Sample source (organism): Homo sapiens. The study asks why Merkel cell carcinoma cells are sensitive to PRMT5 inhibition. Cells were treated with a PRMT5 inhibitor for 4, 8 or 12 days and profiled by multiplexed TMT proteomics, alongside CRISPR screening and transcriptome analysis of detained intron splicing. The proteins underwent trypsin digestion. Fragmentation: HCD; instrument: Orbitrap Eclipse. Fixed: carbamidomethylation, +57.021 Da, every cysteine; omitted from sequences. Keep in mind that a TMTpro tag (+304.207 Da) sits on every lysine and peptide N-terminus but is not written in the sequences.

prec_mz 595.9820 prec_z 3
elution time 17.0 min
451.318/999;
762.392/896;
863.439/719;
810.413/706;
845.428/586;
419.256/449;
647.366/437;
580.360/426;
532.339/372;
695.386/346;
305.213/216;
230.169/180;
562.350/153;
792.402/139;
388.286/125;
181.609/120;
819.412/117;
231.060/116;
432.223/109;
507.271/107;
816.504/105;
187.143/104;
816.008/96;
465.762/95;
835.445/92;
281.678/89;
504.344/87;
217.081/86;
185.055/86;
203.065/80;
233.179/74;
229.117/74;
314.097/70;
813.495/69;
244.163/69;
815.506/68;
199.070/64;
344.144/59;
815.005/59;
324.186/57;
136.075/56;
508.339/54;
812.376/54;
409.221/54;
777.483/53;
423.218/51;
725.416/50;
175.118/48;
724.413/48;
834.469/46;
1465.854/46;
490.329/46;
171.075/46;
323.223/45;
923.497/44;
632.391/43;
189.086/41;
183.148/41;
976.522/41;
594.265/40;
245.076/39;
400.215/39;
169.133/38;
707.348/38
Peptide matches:
#1 NLDDTIDDEK (99%)
Modified residues: only the fixed ones | Molecular formula: C63[13C]14H126N14[15N]4O29 | Monoisotopic mass: 1784.9289 Da | Precursor mass error: -2.7 ppm | Bonds covered: 9 of 9 | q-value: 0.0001
Peak annotations:
451.318: y1
580.360: y2
695.386: y3
810.413: y4
923.497: y5
419.256: b1
532.339: b2
647.366: b3
762.392: b4
863.439: b5
976.522: b6
562.350: y2-H2O
281.678: y2-H2O^2
792.402: y4-H2O
845.428: b5-H2O
504.344: a2
835.445: a5
189.086: internal DT-CO
199.070: internal DT-H2O
203.065: internal DD-CO
217.081: internal DT
229.117: internal LD
231.060: internal DD
245.076: internal DE
344.144: internal LDD
305.213: whole tag